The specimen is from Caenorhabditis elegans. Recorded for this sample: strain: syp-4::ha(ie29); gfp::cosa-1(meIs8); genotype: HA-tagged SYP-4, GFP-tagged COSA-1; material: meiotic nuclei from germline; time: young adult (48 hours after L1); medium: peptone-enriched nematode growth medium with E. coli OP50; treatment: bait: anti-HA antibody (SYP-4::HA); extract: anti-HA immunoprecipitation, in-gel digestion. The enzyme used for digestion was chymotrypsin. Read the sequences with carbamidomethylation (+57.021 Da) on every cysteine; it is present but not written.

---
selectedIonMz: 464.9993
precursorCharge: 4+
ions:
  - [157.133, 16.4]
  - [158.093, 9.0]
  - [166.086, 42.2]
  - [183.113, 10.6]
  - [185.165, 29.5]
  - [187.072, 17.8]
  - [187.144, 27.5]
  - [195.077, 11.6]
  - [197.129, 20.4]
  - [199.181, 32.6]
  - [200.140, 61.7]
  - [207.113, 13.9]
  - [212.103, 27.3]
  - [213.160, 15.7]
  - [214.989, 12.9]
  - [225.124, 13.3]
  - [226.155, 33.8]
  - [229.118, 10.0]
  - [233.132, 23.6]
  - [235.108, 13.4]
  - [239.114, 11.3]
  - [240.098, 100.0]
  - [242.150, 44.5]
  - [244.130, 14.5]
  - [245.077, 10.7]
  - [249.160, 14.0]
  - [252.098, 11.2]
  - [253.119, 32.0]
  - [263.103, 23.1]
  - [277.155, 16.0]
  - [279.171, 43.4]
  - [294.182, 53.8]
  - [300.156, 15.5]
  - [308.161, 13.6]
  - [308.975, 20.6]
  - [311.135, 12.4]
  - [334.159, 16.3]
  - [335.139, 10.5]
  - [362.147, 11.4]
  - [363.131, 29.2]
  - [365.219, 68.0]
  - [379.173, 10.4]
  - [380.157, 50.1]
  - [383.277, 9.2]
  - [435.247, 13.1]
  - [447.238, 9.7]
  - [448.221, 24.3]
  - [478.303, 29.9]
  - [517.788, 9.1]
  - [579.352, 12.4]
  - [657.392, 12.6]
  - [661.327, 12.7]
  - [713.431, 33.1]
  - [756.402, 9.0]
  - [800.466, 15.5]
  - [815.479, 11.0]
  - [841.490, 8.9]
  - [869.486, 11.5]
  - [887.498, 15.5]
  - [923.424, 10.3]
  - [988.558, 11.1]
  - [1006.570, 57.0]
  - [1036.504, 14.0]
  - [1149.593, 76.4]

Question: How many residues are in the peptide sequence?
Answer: A total of 16 residues.

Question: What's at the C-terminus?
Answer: The residue is phenylalanine (F).

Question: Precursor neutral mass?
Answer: Subtract 1.00728 from the m/z and multiply the result by 4: 1855.968 Da.

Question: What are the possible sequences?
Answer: IIRKSDSSFDETIAKF, almost certain

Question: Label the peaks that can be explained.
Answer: [(166.086, "y1"), (294.182, "y2"), (365.219, "y3"), (183.113, "y3(2+)"), (478.303, "y4"), (579.352, "y5"), (383.277, "b3"), (200.140, "b5(3+)"), (713.431, "b6"), (800.466, "b7"), (887.498, "b8"), (517.788, "b9(2+)"), (1149.593, "b10"), (277.155, "y2-17"), (869.486, "b8-18"), (435.247, "b8-18(2+)"), (199.181, "a2")]

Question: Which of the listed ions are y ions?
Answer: y1, y2, y3, y4 and y5.

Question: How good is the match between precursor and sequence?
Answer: m/z (calc) = 464.9993; error = +0.1 ppm.